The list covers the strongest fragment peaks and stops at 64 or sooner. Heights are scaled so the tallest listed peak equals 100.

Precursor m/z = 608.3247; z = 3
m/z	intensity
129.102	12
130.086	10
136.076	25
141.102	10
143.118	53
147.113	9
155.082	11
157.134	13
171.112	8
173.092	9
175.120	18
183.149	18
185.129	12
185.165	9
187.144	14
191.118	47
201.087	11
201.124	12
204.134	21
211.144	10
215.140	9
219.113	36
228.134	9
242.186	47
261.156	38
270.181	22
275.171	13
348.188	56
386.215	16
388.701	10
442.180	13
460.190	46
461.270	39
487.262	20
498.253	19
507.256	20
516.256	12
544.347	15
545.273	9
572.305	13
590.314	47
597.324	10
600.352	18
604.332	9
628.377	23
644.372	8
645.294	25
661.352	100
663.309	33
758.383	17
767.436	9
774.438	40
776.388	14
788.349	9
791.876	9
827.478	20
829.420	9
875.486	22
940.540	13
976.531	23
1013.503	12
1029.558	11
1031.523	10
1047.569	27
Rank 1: unassigned
Precursor neutral mass: 1821.952 Da

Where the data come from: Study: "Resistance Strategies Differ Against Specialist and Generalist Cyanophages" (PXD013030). The sample: organism: Synechococcus; treatment: cyanophage infection. Digestion enzyme: trypsin. The peptide ions were fragmented by HCD; the mass spectrometer was Q Exactive.